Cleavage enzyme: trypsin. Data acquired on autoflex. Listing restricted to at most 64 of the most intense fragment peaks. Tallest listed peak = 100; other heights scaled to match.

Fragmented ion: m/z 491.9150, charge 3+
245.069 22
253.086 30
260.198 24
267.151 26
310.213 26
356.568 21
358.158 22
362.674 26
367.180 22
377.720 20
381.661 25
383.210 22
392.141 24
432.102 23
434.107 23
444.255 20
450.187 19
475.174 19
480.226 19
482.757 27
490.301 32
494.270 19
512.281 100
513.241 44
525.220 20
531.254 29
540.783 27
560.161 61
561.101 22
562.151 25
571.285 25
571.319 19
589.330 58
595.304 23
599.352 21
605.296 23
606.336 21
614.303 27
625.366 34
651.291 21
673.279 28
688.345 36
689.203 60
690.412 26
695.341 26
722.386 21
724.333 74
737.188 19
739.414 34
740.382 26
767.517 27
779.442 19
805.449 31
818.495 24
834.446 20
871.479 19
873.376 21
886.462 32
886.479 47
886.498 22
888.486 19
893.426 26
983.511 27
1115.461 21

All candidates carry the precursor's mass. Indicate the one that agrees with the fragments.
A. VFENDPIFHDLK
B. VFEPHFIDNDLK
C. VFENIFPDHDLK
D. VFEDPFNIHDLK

D, sequence VFEDPFNIHDLK. Matched ions (b and y): 3 for A, 2 for B, 3 for C and 7 for D.

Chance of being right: 0.99
Peak identities: y2 260.198, y4-H2O 494.270, y4 512.281, y9-H2O 2+ 540.783, y10-H2O 2+ 605.296, y10 2+ 614.303, y5 625.366, y6-NH3 722.386, y6 739.414, y7 886.479, y8 983.511